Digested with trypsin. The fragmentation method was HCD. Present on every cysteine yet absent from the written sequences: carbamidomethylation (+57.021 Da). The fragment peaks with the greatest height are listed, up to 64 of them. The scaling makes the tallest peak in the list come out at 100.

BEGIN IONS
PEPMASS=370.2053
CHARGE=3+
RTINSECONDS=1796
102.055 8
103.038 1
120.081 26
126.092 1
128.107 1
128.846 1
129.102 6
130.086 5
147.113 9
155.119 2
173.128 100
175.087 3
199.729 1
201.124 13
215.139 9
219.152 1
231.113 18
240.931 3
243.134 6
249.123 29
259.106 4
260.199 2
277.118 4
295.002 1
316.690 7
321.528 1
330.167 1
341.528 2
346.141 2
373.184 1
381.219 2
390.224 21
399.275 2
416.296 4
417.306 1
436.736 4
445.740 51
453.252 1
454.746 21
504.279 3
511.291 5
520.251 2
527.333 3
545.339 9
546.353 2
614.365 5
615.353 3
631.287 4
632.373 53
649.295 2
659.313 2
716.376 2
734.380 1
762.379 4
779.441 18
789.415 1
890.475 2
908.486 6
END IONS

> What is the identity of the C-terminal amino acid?
Residue: lysine (K).

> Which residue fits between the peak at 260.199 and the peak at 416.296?
The residue matching the gap of 156.097 is arginine (R), residue mass 156.101.

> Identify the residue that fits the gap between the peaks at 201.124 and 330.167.
Gap of 129.043 observed, consistent with residue mass 129.043 for glutamate (E).

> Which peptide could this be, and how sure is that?
SLEFSERLK, 99%

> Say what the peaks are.
y1+ (147.113), y2+ (260.199), y3+ (416.296), y4+ (545.339), y5+ (632.373), y5++ (316.690), y6+ (779.441), y6++ (390.224), y7+ (908.486), y7++ (454.746), y8++ (511.291), b2+ (201.124), b3+ (330.167), y1-H2O+ (129.102), y1-NH3+ (130.086), y3-NH3+ (399.275), y4-H2O+ (527.333), y5-H2O+ (614.365), y5-NH3+ (615.353), y6-H2O++ (381.219), y7-H2O+ (890.475), y7-H2O++ (445.740), a2+ (173.128), internal LE-CO (215.139), internal LE (243.134), internal EF-CO (249.123), internal EF-H2O (259.106), internal EF (277.118), internal SER (373.184), internal FSER (520.251), immonium E (102.055), immonium F (120.081)

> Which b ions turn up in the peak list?
b2 and b3.

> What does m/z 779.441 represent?
Ion y6+ is the peak at m/z 779.441: the last 6 residues (FSERLK), charge 1+.

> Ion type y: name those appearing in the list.
y1, y2, y3, y4, y5, y6, y7 and y8.

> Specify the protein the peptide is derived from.
cAMP-dependent protein kinase type II-beta regulatory subunit (PRKAR2B, P31323), residues 279 to 287.